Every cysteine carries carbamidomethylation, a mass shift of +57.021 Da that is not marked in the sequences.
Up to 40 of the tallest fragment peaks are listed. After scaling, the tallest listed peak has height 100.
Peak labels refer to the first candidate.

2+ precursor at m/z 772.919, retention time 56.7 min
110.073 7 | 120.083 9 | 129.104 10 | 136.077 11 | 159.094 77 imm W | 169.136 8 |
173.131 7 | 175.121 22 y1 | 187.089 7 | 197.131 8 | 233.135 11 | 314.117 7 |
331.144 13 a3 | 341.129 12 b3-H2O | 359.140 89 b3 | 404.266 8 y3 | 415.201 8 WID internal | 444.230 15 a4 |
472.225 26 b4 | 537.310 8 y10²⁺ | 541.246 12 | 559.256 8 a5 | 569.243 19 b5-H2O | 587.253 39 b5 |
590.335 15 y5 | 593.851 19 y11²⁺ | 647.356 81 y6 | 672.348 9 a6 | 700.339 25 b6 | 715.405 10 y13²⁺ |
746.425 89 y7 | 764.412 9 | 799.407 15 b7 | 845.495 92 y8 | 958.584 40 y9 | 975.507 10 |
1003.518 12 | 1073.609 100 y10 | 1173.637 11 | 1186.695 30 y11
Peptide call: N[Deamidated]GWIDIVVGGETKR, probability 99%
Modified residues: deamidation on N1
Chemical formula: C68H109N19O22
Theoretical neutral mass: 1543.7995 Da
Backbone bonds with an ion: 10 of 13
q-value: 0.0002
Measured neutral mass: 1543.823 Da
Order not shown by the fragments: G2-W3, G10-E11, T12-K13

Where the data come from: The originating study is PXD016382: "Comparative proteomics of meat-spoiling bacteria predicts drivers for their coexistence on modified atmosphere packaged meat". Protease: trypsin. The measurements used Q Exactive HF-X as the mass spectrometer and HCD for fragmentation.